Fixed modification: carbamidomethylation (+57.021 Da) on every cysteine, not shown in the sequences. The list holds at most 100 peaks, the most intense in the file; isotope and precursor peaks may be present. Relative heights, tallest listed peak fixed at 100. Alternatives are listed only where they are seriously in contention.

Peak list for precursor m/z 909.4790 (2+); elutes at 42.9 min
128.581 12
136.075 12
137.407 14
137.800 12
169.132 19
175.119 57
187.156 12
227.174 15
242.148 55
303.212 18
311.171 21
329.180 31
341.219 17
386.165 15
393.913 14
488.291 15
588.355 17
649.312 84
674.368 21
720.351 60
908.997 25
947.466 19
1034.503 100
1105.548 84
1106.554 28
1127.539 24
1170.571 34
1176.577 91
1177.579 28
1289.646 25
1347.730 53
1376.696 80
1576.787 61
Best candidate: IQSLSLAASNLAGGTMQR (prob. 0.99)
Modified residues: none | Protein: Apical cap protein 1 (TGGT1_311480, A0A125YRN6) | Taxon: Toxoplasma gondii | Precursor neutral mass: 1816.943 Da | Order not fixed by the main ion series: I1-Q2, N10-L11, G13-Q17
Fragment ions:
175.119 y1
242.148 b2
311.171 b3-H2O
329.180 b3
649.312 y6
720.351 y7
947.466 y9
1034.503 y10
1105.548 y11
1106.554 y11 M+1
1176.577 y12
1177.579 y12 M+1
1289.646 y13
1376.696 y14
1576.787 y16

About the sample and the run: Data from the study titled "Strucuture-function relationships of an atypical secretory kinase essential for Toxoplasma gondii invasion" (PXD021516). Taxon: Toxoplasma gondii GT1. The proteins were cleaved with trypsin. Data acquired on Q Exactive Plus.